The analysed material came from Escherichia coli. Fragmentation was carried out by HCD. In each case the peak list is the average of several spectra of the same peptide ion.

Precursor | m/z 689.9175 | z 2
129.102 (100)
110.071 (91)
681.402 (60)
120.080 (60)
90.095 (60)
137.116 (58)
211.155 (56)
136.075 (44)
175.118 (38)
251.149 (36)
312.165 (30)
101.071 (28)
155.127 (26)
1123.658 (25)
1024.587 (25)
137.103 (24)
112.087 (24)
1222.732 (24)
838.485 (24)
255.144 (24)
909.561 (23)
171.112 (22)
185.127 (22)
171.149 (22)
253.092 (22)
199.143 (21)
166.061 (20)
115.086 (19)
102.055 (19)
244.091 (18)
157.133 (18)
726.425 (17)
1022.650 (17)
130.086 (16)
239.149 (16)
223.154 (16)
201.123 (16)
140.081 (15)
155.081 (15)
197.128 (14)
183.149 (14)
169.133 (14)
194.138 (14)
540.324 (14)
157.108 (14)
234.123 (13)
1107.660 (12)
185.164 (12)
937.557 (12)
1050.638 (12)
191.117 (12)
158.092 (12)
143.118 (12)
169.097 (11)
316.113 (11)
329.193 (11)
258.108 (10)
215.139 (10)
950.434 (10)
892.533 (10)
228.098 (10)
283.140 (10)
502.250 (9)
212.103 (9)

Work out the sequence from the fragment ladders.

The uncharged mass of the precursor at m/z 689.9175 (2+) is 1377.820 Da.

y series (read from the C-terminus; start 19.018, water plus a proton):
y1 175.118: +156.100 = R
y3 329.193: +154.075 = maybe G + P; order not shown
y(n) 726.425: +397.232 = an open gap
y(n) 1024.587: +298.162 = an open gap
y(n) 1123.658: +99.071 = V
y(n) 1222.732: +99.074 = V
From the end of the y ladder to the whole peptide (MH+): 156.10 = R

Starting from a proton (1.007), the b series reads from the N-terminus:
b(n) 540.324: +539.317 = an open gap
b(n) 838.485: +298.161 = an open gap
b(n) 937.557: +99.072 = V
b(n) 1050.638: +113.081 = L/I
b(n) 1107.660: +57.022 = G
Last b ion to MH+ minus water: 253.16 = maybe P + R; order not shown

Between the cleavages of b 540.324 and y 1024.587, by the precursor mass: 185.08 = maybe A + N, or G + Q; order not shown
Between the cleavages of b 540.324 and y 726.425, by the precursor mass: 113.09 = L/I
Between the cleavages of b 838.485 and y 726.425, by the precursor mass: 185.07 = maybe A + N, or G + Q; order not shown
Between the cleavages of b 1107.660 and y 175.118, by the precursor mass: 97.06 = P

Combined: RVV[gap 185.08]L[gap 185.07]VLGPR. These steps give only the mass of each gap. Read L as L or I.

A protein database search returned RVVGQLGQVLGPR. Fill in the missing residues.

GQ accounts for the 185.08 gap (calc. 185.080).
GQ accounts for the 185.07 gap (calc. 185.080).
Its calculated mass is 1377.820 Da, and the precursor gives 1377.820.

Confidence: very strong
Peaks accounted for: 175.118 [y1], 329.193 [y3], 726.425 [y7], 1024.587 [y10], 1123.658 [y11], 1222.732 [y12], 540.324 [b5], 838.485 [b8], 937.557 [b9], 1050.638 [b10], 1107.660 [b11], 157.108 [y1-H2O], 158.092 [y1-NH3], 255.144 [y2-NH3], 312.165 [y3-NH3], 239.149 [b2-NH3], 909.561 [a9], 1022.650 [a10], 681.402 [precursor-NH3++], 101.071 [Imm-Q], 112.087 [Imm-R-NH3]